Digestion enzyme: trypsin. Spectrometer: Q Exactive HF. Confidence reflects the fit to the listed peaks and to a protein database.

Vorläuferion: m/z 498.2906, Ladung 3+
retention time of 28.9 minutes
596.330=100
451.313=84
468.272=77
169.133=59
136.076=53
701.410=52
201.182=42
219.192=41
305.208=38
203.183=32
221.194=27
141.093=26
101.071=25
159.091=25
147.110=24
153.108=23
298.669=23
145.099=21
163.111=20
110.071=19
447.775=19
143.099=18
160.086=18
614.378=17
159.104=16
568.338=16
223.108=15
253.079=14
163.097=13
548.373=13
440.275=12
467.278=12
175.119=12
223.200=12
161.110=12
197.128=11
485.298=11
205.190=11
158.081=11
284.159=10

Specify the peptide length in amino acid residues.
Peptide length = 7 residues.

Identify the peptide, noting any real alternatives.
{"(itraq8)-YQPVSYK(itraq8)": 0.99}

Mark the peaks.
y1+	451.313
y2+	614.378
y3+	701.410
b1+	468.272
b2+	596.330
a1+	440.275
a2+	568.338
PVS internal	284.159
immonium Q	101.071
immonium Y	136.076
intact tag	305.208